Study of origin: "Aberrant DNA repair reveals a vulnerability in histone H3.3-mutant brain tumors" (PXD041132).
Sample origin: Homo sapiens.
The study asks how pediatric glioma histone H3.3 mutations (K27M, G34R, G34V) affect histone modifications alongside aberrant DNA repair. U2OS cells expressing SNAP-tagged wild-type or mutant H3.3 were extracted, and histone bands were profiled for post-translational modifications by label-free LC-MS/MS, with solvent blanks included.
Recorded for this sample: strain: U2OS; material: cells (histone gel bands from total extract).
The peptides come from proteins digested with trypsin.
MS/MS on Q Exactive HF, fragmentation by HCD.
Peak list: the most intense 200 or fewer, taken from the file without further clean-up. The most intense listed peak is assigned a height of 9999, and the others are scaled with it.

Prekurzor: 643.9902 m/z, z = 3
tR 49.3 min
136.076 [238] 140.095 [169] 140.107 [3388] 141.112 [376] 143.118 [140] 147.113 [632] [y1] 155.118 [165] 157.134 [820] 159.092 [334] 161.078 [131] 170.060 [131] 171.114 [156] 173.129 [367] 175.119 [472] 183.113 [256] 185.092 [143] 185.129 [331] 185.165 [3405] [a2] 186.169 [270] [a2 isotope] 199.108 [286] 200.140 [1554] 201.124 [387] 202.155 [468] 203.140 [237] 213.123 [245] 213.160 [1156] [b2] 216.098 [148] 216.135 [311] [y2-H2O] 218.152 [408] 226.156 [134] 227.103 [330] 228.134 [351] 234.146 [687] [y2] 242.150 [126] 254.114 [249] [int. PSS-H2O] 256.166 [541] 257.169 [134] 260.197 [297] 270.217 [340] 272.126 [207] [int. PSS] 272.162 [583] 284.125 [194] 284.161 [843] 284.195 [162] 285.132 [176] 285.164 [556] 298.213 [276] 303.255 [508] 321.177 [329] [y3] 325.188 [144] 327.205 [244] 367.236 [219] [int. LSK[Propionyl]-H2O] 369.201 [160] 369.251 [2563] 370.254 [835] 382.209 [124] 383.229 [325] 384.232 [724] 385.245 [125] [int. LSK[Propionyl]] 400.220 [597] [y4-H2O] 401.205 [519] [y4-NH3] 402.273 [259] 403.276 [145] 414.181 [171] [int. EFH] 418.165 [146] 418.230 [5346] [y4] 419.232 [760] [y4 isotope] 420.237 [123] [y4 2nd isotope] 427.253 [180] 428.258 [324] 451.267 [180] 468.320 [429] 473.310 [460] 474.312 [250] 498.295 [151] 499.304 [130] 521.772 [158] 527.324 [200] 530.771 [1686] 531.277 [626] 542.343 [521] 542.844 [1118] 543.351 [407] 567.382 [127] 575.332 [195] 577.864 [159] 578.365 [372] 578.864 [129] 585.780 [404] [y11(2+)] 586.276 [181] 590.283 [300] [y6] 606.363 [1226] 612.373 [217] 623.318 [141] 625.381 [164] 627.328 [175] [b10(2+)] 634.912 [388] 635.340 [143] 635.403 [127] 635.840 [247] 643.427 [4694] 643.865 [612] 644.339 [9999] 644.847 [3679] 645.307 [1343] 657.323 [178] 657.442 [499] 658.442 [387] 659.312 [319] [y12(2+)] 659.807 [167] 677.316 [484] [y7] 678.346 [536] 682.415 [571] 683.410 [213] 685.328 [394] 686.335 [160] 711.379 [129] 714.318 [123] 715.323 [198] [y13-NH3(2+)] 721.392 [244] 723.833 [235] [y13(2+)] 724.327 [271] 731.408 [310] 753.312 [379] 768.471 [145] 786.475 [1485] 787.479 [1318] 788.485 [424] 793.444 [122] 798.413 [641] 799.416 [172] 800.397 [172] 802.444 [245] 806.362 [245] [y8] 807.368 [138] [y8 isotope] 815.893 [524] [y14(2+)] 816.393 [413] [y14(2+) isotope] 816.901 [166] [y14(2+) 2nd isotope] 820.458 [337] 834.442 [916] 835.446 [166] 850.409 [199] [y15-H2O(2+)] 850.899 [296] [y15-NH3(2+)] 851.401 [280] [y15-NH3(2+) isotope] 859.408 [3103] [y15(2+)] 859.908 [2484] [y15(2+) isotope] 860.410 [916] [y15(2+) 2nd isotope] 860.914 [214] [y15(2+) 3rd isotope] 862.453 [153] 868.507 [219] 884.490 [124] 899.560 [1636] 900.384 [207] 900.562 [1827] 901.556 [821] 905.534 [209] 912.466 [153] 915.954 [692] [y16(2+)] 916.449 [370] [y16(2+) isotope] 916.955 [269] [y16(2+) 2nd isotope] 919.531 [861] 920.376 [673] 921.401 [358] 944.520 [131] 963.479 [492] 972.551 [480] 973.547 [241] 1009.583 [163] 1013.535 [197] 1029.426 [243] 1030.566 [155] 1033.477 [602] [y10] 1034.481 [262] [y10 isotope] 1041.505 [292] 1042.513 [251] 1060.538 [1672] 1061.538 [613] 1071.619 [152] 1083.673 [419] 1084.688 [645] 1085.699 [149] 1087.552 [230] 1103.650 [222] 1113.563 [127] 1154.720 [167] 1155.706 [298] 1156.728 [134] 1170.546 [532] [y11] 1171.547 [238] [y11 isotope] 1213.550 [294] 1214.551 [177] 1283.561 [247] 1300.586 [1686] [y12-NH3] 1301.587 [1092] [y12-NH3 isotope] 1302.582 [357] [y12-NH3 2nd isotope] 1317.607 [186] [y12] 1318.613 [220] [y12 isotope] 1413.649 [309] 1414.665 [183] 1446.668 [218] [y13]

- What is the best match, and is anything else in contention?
  1. VLSK[Propionyl]EFHLNESGDPSSK, very likely, 90%